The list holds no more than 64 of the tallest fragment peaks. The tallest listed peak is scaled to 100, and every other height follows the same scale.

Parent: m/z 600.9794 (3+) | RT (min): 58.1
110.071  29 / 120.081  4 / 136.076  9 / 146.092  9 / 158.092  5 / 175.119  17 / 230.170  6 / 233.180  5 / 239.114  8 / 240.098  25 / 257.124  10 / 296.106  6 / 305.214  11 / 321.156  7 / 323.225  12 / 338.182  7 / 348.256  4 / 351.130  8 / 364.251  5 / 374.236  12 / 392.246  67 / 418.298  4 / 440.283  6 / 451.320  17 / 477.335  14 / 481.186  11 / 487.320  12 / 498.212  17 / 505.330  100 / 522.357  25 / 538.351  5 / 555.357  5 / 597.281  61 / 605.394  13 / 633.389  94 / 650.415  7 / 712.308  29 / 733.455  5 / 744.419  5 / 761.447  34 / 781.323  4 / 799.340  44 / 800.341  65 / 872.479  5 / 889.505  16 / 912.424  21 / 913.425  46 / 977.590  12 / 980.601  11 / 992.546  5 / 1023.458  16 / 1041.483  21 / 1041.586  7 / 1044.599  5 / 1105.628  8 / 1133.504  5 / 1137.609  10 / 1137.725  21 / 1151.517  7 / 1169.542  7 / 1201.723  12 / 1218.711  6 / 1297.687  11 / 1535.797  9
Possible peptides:
1) [TMTpro]-SLQQQLSDVC[Carbamidomethyl]YR - firm
PTMs: a TMTpro tag on the N-terminus and carbamidomethylation on C10; Chemical formula: C70[13C]7H126N20[15N]2O25S; Calculated monoisotopic mass: 1799.9161 Da; Explained intensity: 58%; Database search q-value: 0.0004; Taxon: Rattus norvegicus; Stretches of unproven order: none
Peak assignments:
110.071  29 "?" / 120.081  4 "?" / 136.076  9 "Imm-Y" / 146.092  9 "?" / 158.092  5 "y_1-NH3" / 175.119  17 "y_1" / 230.170  6 "?" / 233.180  5 "?" / 239.114  8 "?" / 240.098  25 "?" / 257.124  10 "internal QQ" / 296.106  6 "?" / 305.214  11 "intact tag" / 321.156  7 "y_2-NH3" / 323.225  12 "?" / 338.182  7 "y_2" / 348.256  4 "?" / 351.130  8 "?" / 364.251  5 "a_1" / 374.236  12 "?" / 392.246  67 "b_1" / 418.298  4 "?" / 440.283  6 "?" / 451.320  17 "?" / 477.335  14 "a_2" / 481.186  11 "y_3-NH3" / 487.320  12 "b_2-H2O" / 498.212  17 "y_3" / 505.330  100 "b_2" / 522.357  25 "?" / 538.351  5 "?" / 555.357  5 "?" / 597.281  61 "y_4" / 605.394  13 "a_3" / 633.389  94 "b_3" / 650.415  7 "?" / 712.308  29 "y_5" / 733.455  5 "a_4" / 744.419  5 "b_4-NH3" / 761.447  34 "b_4" / 781.323  4 "y_6-H2O" / 799.340  44 "y_6" / 800.341  65 "?" / 872.479  5 "b_5-NH3" / 889.505  16 "b_5" / 912.424  21 "y_7" / 913.425  46 "?" / 977.590  12 "?" / 980.601  11 "?" / 992.546  5 "?" / 1023.458  16 "y_8-NH3" / 1041.483  21 "?" / 1041.586  7 "?" / 1044.599  5 "?" / 1105.628  8 "?" / 1133.504  5 "?" / 1137.609  10 "?" / 1137.725  21 "?" / 1151.517  7 "y_9-NH3" / 1169.542  7 "?" / 1201.723  12 "?" / 1218.711  6 "?" / 1297.687  11 "?" / 1535.797  9 "?"

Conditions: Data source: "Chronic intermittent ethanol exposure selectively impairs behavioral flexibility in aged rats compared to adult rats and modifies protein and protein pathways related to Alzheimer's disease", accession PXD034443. Biological source: Rattus norvegicus. Sample details: material: hippocampus; time: aged (70 weeks old at start); tmt mix: ethanol gavage and water gavage rats; fraction: 24. Peptides were produced with trypsin as the protease. Spectra were acquired on Q Exactive HF.